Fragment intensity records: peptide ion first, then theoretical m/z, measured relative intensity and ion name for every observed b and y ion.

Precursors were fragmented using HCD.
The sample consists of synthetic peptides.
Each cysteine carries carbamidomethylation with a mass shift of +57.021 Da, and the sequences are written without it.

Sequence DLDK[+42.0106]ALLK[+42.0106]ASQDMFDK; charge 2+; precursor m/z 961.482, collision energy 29
1) 1408.714:25 [y12]
2) 1337.677:44 [y11]
3) 1224.593:60 [y10]
4) 1111.509:71 [y9]
5) 1052.599:4 [b9]
6) 981.562:12 [b8]
7) 941.403:100 [y8]
8) 870.366:51 [y7]
9) 811.456:17 [b7]
10) 783.334:6 [y6]
11) 698.372:42 [b6]
12) 655.276:20 [y5]
13) 585.288:68 [b5]
14) 540.249:26 [y4]
15) 514.251:37 [b4]
16) 409.208:27 [y3]
17) 344.145:7 [b3]
18) 262.140:26 [y2]
19) 229.118:6 [b2]
20) 147.113:5 [y1]

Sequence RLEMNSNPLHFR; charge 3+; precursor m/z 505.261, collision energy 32
1) 1055.530:3 [b9]
2) 870.458:3 [y7]
3) 845.393:42 [b7]
4) 783.426:7 [y6]
5) 731.350:32 [b6]
6) 669.383:100 [y5]
7) 644.318:42 [b5]
8) 572.330:29 [y4]
9) 530.276:35 [b4]
10) 471.727:1 [b8^2]
11) 459.246:83 [y3]
12) 435.733:1 [y7^2]
13) 423.200:3 [b7^2]
14) 399.235:31 [b3]
15) 366.179:5 [b6^2]
16) 335.195:48 [y5^2]
17) 322.663:4 [b5^2]
18) 322.187:18 [y2]
19) 286.669:3 [y4^2]
20) 270.192:5 [b2]
21) 230.127:13 [y3^2]
22) 175.119:14 [y1]

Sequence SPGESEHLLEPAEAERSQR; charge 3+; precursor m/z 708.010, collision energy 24
1) 1376.633:3 [b13]
2) 1079.500:18 [b10]
3) 1017.996:3 [y18^2]
4) 974.456:8 [b18^2]
5) 969.469:69 [y17^2]
6) 950.458:5 [b9]
7) 940.958:18 [y16^2]
8) 876.437:97 [y15^2]
9) 837.374:18 [b8]
10) 832.921:36 [y14^2]
11) 768.400:100 [y13^2]
12) 724.290:15 [b7]
13) 699.870:85 [y12^2]
14) 688.820:3 [b13^2]
15) 643.328:90 [y11^2]
16) 587.231:10 [b6]
17) 586.786:33 [y10^2]
18) 540.254:5 [b10^2]
19) 522.265:92 [y9^2]
20) 458.188:8 [b5]
21) 438.220:3 [y7^2]
22) 373.699:21 [y6^2]
23) 371.156:44 [b4]
24) 273.659:21 [y4^2]
25) 242.114:13 [b3]
26) 185.092:23 [b2]
27) 175.119:10 [y1]

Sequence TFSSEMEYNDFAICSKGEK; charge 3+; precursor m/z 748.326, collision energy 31
1) 1431.657:26 [y12]
2) 1268.594:51 [y11]
3) 1154.551:33 [y10]
4) 1039.524:43 [y9]
5) 997.927:50 [y17^2]
6) 954.411:29 [y16^2]
7) 892.456:67 [y8]
8) 846.374:14 [y14^2]
9) 821.419:50 [y7]
10) 780.854:22 [y13^2]
11) 716.332:42 [y12^2]
12) 708.334:100 [y6]
13) 634.801:9 [y11^2]
14) 548.304:28 [y5]
15) 461.272:22 [y4]
16) 336.155:10 [b3]
17) 333.177:35 [y3]
18) 249.123:73 [b2]
19) 147.113:35 [y1]

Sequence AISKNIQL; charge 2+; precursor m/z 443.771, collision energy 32
1) 815.499:2 [y7]
2) 755.441:8 [b7]
3) 702.414:100 [y6]
4) 627.382:40 [b6]
5) 615.382:10 [y5]
6) 514.298:46 [b5]
7) 487.287:4 [y4]
8) 400.255:12 [b4]
9) 378.224:2 [b7^2]
10) 373.245:5 [y3]
11) 272.160:4 [b3]
12) 260.160:27 [y2]
13) 185.128:71 [b2]
14) 132.102:62 [y1]

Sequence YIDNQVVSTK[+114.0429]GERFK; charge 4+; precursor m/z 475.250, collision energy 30
1) 1066.564:5 [y8]
2) 979.532:4 [y7]
3) 878.484:5 [y6]
4) 811.418:1 [y13^2]
5) 733.352:3 [b6]
6) 696.883:2 [y11^2]
7) 636.346:21 [y5]
8) 634.283:26 [b5]
9) 632.854:14 [y10^2]
10) 583.320:100 [y9^2]
11) 579.325:2 [y4]
12) 533.786:81 [y8^2]
13) 506.225:8 [b4]
14) 490.270:18 [y7^2]
15) 450.282:5 [y3]
16) 439.746:11 [y6^2]
17) 392.182:7 [b3]
18) 389.216:1 [y9^3]
19) 294.181:3 [y2]
20) 277.155:8 [b2]
21) 147.113:5 [y1]

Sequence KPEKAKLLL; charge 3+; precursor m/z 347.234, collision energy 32
1) 814.540:5 [y7]
2) 795.509:6 [b7]
3) 685.497:10 [y6]
4) 682.425:6 [b6]
5) 557.402:8 [y5]
6) 554.330:24 [b5]
7) 486.365:9 [y4]
8) 483.293:4 [b4]
9) 456.300:12 [y8^2]
10) 454.800:4 [b8^2]
11) 398.258:8 [b7^2]
12) 355.198:35 [b3]
13) 341.716:4 [b6^2]
14) 277.668:4 [b5^2]
15) 245.186:18 [y2]
16) 226.155:11 [b2]
17) 132.102:100 [y1]